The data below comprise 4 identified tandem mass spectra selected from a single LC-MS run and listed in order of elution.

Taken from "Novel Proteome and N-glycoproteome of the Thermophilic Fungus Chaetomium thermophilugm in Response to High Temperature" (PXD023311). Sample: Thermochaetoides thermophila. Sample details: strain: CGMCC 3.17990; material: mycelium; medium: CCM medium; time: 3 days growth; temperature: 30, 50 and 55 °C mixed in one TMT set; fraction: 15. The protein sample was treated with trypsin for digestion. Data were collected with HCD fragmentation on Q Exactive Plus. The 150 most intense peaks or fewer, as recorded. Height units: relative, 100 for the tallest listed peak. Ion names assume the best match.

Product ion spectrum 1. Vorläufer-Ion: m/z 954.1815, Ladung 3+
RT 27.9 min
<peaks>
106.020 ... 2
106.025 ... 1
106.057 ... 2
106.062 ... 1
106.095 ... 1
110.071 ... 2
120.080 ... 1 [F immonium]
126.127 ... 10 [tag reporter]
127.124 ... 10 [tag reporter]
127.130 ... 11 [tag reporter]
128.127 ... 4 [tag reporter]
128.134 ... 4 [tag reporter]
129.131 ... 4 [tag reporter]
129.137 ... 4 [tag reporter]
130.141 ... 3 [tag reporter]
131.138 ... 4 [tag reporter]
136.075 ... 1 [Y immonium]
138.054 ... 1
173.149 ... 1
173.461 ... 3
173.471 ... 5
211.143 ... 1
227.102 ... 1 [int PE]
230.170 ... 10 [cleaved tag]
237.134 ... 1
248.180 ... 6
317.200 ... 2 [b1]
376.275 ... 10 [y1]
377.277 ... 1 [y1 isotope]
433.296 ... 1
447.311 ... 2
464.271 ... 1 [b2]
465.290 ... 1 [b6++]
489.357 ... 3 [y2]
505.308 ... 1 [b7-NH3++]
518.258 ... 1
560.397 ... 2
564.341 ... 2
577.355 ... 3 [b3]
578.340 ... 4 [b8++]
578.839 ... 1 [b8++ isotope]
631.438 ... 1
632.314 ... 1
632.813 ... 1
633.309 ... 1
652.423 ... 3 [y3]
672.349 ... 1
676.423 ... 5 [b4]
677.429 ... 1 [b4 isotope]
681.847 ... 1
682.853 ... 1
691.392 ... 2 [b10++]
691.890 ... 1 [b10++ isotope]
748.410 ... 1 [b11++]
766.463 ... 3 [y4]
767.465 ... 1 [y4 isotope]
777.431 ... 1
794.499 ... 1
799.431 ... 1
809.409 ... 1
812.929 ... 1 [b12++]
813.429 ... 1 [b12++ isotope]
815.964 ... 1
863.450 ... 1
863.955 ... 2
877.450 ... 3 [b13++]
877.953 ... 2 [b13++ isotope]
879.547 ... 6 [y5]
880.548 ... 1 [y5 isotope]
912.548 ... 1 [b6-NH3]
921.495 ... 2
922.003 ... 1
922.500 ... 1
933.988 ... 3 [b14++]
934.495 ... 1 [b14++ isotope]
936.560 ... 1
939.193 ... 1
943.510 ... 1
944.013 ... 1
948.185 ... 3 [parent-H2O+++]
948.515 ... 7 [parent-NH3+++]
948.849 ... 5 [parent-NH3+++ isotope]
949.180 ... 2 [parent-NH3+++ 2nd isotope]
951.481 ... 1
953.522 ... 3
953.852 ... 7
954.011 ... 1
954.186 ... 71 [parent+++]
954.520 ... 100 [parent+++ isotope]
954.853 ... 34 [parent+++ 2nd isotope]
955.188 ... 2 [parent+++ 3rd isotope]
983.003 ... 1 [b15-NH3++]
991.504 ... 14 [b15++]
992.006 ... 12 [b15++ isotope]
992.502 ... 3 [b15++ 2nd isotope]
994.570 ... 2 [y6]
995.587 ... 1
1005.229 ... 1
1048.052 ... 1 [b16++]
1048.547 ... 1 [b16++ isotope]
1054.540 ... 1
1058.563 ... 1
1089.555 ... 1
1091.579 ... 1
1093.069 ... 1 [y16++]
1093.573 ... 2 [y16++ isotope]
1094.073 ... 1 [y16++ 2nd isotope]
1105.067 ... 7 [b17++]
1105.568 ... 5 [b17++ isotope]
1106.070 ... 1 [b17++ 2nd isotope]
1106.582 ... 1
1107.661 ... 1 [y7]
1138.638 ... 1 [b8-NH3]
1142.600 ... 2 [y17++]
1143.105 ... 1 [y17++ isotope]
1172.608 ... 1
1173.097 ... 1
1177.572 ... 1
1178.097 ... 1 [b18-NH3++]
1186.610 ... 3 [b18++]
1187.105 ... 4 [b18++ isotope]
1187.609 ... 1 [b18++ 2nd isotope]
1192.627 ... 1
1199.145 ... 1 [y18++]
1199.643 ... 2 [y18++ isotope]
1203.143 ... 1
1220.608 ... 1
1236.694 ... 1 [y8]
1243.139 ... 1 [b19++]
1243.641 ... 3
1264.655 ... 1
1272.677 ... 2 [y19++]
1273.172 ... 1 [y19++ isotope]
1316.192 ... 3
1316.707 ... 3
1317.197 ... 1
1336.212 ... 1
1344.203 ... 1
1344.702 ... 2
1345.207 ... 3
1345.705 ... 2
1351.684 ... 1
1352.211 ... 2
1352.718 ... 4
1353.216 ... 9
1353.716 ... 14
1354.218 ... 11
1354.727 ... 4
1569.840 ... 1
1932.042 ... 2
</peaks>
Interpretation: (+229.16)-SFIVPRPEPENEELDINYIK(+229.16)
Confidence in the match: 0.90

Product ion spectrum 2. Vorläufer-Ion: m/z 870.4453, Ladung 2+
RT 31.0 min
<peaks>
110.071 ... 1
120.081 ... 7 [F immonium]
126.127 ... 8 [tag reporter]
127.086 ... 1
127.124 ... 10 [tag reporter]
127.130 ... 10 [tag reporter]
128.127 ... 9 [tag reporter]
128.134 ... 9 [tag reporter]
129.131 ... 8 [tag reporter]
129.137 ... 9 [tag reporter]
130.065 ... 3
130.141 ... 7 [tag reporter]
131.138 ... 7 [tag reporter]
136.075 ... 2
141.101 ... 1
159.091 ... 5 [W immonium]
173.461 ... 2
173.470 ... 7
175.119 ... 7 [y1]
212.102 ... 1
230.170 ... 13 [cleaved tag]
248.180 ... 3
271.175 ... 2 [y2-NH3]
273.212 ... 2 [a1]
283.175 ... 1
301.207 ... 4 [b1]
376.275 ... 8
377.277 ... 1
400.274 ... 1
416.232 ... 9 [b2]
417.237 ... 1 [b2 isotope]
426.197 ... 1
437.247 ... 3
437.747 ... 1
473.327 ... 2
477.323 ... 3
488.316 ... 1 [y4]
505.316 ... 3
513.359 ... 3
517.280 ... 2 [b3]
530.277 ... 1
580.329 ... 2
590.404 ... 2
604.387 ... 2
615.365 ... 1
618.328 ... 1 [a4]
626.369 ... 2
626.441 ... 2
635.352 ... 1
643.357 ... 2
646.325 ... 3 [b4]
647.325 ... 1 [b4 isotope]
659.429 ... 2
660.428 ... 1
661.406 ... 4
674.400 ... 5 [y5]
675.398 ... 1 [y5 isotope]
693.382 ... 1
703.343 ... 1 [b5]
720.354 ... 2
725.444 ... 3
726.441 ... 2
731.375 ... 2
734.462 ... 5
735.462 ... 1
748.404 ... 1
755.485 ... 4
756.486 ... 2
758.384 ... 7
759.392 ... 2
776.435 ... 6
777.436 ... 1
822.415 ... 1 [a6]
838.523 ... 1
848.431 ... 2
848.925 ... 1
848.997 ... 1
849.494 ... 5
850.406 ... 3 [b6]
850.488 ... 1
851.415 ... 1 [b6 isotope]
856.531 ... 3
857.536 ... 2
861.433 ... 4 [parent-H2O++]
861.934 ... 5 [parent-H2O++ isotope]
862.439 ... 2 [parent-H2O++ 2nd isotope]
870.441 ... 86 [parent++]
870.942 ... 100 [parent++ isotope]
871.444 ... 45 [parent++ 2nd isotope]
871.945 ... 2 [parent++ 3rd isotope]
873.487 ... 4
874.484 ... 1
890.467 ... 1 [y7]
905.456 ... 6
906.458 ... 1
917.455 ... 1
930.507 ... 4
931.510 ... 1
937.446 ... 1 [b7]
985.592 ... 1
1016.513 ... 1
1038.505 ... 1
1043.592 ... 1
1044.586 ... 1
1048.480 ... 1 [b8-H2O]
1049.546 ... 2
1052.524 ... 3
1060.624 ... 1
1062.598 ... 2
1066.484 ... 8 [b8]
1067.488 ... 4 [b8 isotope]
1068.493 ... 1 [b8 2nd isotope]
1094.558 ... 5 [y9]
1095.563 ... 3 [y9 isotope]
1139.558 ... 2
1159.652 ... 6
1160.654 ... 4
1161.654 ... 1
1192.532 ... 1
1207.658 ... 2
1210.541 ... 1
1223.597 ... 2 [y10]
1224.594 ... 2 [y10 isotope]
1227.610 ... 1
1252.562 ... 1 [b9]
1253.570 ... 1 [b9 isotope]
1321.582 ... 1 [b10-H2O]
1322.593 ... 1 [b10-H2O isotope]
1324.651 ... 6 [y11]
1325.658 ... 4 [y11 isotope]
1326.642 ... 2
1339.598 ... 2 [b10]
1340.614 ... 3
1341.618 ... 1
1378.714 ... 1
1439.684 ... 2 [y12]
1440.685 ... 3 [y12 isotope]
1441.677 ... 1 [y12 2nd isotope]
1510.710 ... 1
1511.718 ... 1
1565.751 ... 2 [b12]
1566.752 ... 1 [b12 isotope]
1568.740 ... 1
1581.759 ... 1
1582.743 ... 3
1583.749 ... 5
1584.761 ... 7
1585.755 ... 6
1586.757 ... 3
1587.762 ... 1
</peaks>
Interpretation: (+229.16)-ADTEGFSEWSLLR
Confidence in the match: 0.99

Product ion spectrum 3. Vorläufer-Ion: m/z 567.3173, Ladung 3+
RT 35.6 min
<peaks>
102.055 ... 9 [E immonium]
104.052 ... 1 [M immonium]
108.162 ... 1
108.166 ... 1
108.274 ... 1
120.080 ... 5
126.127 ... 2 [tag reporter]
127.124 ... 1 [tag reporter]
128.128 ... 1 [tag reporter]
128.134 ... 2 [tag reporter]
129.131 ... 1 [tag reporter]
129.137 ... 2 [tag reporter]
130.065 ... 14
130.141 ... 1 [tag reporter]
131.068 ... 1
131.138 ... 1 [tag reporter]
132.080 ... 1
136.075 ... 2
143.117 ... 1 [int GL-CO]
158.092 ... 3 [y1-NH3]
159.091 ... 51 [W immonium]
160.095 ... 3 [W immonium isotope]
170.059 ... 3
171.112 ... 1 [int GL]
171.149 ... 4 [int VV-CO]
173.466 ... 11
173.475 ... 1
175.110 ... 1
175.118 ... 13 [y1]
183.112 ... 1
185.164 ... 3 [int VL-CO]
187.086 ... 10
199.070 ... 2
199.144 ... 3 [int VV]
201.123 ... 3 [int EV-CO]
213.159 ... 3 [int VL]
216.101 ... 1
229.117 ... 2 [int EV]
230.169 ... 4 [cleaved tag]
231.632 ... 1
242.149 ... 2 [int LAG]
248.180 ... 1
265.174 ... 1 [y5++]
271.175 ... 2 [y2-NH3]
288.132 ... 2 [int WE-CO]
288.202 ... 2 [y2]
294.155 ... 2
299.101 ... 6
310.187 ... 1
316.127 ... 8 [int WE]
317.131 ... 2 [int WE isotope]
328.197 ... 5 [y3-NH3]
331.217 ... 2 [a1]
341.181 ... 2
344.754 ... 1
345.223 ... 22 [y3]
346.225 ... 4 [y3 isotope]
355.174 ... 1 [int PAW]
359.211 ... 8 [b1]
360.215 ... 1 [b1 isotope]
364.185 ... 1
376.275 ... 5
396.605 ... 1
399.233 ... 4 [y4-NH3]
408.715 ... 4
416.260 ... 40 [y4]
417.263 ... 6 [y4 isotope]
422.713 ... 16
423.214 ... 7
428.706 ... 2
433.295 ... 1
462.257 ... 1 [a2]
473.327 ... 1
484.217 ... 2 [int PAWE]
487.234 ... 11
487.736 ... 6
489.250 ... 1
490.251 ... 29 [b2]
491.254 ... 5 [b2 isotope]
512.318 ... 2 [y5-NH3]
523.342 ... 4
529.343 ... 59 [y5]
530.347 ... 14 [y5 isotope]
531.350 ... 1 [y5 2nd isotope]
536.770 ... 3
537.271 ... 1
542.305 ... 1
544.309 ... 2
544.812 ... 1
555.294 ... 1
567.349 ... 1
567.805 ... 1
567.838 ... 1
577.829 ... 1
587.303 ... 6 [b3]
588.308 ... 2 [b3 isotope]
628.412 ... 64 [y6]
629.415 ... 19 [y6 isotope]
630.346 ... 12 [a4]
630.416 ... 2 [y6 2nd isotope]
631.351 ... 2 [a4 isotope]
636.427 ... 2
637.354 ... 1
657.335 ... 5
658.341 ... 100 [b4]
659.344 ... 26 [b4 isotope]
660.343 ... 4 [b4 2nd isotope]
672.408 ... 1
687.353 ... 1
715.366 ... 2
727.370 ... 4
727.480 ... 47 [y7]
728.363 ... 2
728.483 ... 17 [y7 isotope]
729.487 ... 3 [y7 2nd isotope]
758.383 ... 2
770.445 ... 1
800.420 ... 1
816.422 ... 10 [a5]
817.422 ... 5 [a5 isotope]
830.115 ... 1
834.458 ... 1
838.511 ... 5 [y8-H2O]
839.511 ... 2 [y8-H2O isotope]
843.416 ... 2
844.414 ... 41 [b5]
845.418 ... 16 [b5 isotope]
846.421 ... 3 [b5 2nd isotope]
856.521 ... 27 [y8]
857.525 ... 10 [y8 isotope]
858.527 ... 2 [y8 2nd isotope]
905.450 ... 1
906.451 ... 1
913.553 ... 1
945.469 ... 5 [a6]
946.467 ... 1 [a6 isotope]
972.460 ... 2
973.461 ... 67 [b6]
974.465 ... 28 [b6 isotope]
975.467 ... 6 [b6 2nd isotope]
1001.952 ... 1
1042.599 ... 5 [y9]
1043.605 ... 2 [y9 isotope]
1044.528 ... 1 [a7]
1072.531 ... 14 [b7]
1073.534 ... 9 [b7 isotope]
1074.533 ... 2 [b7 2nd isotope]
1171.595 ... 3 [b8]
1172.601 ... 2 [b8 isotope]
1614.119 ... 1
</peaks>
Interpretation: (+229.16)-EMPAWEVVLAGLR
Confidence in the match: 0.99

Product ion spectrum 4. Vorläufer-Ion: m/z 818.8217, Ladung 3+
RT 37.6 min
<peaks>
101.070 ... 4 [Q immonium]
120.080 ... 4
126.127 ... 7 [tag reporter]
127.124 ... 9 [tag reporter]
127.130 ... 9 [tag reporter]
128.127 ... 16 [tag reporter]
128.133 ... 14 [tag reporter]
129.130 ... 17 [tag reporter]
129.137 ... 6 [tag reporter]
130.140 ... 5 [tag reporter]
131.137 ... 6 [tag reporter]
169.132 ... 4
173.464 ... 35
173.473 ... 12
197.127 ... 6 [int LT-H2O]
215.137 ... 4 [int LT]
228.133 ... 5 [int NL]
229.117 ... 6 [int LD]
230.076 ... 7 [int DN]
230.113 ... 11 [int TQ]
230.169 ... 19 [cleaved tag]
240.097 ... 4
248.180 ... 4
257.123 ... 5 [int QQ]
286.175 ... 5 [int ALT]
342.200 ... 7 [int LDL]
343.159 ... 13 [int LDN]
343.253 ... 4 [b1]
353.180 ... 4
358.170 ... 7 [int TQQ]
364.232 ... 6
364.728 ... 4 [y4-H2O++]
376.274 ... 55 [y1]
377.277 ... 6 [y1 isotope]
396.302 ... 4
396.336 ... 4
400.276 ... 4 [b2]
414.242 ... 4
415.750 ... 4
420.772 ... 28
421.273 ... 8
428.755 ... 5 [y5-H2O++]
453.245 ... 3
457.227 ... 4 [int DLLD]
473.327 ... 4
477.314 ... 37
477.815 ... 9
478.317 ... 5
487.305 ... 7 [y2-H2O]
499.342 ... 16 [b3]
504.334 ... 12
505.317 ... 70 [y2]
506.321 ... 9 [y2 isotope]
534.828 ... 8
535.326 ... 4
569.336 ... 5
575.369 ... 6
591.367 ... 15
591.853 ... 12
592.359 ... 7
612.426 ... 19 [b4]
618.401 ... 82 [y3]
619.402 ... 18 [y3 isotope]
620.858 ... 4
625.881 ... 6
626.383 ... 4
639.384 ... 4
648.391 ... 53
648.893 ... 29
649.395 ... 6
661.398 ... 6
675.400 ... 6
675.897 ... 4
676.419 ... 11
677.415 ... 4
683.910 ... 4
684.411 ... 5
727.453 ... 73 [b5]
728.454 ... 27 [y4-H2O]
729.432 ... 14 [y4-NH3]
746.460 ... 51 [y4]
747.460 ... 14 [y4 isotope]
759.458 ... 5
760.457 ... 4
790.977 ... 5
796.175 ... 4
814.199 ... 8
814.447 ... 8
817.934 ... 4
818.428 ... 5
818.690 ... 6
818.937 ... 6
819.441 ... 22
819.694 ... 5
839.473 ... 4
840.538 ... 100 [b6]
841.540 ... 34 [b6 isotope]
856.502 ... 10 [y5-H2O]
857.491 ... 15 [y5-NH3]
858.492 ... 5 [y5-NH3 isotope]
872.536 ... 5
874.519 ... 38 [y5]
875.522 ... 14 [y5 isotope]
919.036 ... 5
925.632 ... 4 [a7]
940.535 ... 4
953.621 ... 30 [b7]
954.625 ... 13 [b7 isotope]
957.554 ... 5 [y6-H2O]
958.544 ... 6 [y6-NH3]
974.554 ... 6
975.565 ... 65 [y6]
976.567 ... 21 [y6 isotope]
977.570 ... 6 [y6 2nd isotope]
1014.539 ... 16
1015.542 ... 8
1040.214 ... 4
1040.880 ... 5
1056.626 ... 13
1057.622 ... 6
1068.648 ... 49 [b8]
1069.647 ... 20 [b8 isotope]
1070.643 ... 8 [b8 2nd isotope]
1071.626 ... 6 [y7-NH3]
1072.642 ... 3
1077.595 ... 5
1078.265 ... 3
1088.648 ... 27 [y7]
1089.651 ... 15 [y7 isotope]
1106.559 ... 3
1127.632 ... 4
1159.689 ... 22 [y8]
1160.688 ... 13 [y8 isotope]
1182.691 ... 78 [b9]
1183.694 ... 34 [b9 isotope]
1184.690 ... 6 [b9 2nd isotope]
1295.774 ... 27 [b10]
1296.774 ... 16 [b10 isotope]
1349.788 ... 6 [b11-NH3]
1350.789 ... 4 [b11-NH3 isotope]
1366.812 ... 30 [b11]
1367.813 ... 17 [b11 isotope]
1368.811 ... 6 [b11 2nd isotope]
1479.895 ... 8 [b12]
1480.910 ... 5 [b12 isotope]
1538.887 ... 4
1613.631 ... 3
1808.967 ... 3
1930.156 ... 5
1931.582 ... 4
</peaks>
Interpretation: (+229.16)-LGVLDLLDNLALTQQLEK(+229.16)
Confidence in the match: 0.99
Probably mixed in: (+229.16)-TFLPAADC(+57.02)LLEM(+15.99)MILHLPSPVTAQK(+229.16)/4 at m/z 818.45, with y2 504.334, y3 575.369, b3 591.367, y4 676.419, b5 759.458, y6 872.536, y8 1056.626